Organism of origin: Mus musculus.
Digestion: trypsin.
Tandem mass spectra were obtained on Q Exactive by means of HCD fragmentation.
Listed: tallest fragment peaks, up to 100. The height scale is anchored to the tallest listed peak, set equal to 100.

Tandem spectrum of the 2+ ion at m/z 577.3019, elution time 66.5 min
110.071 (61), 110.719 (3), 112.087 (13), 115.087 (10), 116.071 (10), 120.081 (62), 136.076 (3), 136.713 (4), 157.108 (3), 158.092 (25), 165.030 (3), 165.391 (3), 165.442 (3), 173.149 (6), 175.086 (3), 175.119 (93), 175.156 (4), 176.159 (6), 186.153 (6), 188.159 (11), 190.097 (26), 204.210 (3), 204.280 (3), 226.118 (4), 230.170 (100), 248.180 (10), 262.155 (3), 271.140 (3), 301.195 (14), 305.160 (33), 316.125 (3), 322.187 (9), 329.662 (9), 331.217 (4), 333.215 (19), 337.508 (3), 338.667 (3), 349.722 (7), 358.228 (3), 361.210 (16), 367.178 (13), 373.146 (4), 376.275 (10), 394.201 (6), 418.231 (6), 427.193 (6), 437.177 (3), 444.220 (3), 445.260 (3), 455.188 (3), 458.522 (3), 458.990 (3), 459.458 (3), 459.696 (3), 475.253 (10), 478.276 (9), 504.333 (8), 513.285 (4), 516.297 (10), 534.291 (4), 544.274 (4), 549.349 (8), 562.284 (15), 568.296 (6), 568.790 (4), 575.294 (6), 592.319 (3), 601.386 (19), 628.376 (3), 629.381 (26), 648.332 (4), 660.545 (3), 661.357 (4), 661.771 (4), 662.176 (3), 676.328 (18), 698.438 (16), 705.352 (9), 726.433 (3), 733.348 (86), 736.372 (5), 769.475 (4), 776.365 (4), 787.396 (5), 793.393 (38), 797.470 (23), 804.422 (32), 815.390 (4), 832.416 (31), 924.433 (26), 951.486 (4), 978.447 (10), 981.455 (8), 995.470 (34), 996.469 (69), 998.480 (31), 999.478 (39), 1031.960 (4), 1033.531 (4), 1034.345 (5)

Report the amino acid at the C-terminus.
Arginine [R].

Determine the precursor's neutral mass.
First m/z − 1.00728, then × 2: 1152.589 Da.

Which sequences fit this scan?
(+229.16)-MGGSNGVFR, probability 0.99

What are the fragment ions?
112.09 immonium R-17, 120.08 immonium F, 157.11 y1-18, 158.09 y1-17, 175.12 y1, 230.17 whole tag, 271.14 int NGV, 305.16 y2-17, 316.13 int GGSN, 322.19 y2, 333.22 a1, 361.21 b1, 418.23 b2, 475.25 b3, 478.28 y4, 534.29 a4, 544.27 b4-18, 562.28 b4, 568.30 parent-18^2, 568.79 parent-17^2, 575.29 y5-17, 592.32 y5, 648.33 a5, 676.33 b5, 705.35 a6, 733.35 b6, 736.37 y7, 776.37 y8-17, 793.39 y8, 804.42 a7, 815.39 b7-17, 832.42 b7
Likely co-fragmented peptide: (+229.16)-QSALPAHVPPQK(+229.16) (3+, m/z 577.68): 376.28 y1, 445.26 b2, 504.33 y2, 516.30 b3, 601.39 y3, 629.38 b4, 698.44 y4, 726.43 b5, 797.47 b6